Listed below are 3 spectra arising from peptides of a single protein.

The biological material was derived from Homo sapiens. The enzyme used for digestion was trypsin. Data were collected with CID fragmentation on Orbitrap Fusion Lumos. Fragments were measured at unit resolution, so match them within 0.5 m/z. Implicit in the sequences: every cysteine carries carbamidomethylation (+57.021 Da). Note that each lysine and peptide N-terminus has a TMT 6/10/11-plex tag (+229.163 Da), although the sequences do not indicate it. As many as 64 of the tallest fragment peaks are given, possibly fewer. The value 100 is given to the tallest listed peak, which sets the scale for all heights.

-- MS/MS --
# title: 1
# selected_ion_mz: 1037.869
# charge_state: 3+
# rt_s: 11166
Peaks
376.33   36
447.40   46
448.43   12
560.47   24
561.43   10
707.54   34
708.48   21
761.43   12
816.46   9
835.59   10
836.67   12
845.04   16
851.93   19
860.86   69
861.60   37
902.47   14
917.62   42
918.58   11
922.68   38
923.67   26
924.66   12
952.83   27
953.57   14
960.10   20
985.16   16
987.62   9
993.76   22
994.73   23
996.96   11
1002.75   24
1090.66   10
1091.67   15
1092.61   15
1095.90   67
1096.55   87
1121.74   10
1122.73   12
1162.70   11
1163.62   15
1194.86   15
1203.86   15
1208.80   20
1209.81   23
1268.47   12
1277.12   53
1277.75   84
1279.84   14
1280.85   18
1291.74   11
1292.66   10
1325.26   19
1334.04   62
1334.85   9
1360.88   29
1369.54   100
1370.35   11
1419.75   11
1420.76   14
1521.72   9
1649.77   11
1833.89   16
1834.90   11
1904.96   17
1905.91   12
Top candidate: DISEDQSSAEQTQALASQASQFLAK 0.99
Fragment matches: 376.33 (y1), 447.40 (y2), 560.47 (y3), 707.54 (y4), 835.59 (y5), 922.68 (y6), 993.76 (y7), 1121.74 (y8), 1208.80 (y9), 1279.84 (y10), 1091.67 (b8), 1291.74 (b10), 1419.75 (b11), 860.86 (b14 2+), 952.83 (b16 2+), 1095.90 (b19 2+), 448.43 (y2 iso1), 561.43 (y3 iso1), 923.67 (y6 iso1), 1292.66 (b10 iso1)

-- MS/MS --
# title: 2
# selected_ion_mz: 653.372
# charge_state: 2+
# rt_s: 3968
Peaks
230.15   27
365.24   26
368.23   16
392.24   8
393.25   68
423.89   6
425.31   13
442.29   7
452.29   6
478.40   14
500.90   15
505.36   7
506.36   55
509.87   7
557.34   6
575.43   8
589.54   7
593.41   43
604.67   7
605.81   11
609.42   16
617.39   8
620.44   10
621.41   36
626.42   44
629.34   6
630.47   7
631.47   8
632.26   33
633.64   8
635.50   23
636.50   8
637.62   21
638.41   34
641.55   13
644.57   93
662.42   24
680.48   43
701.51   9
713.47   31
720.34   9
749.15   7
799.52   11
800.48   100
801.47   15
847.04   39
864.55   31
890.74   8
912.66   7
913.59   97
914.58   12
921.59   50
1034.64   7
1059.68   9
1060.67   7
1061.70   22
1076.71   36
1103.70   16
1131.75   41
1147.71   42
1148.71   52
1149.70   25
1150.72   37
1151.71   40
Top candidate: YLSSPSGPLR 0.99
Fragment matches: 442.29 (y4), 626.42 (y6), 713.47 (y7), 800.48 (y8), 913.59 (y9), 393.25 (b1), 506.36 (b2), 593.41 (b3), 680.48 (b4), 864.55 (b6), 921.59 (b7), 1131.75 (b9), 368.23 (y3-NH3), 425.31 (y4-NH3), 609.42 (y6-NH3), 575.43 (b3-H2O), 662.42 (b4-H2O), 365.24 (a1), 478.40 (a2), 1103.70 (a9), 644.57 (prec-H2O 2+), 801.47 (y8 iso1), 914.58 (y9 iso1)

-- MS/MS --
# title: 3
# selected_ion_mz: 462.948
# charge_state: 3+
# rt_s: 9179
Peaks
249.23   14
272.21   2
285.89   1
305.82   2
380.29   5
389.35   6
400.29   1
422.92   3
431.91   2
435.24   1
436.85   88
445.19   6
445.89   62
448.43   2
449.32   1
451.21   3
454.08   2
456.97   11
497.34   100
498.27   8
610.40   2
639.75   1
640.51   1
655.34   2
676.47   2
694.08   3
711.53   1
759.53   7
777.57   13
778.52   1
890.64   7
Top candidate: VLSFTIPQPR 0.99
Fragment matches: 272.21 (y2), 400.29 (y3), 497.34 (y4), 249.23 (y4 2+), 610.40 (y5), 305.82 (y5 2+), 711.53 (y6), 676.47 (b4), 777.57 (b5), 389.35 (b5 2+), 890.64 (b6), 445.89 (b6 2+), 759.53 (b5-H2O), 380.29 (b5-H2O 2+), 436.85 (b6-H2O 2+), 456.97 (prec-H2O 3+), 498.27 (y4 iso1), 778.52 (b5 iso1)

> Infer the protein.
Microtubule organization protein AKNA (AKNA, Q7Z591).

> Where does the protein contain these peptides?
VLSFTIPQPR (497-506), DISEDQSSAEQTQALASQASQFLAK (552-576), YLSSPSGPLR (994-1003).

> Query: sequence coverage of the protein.
The coverage comes to 45 of 1439 residues, or 3%.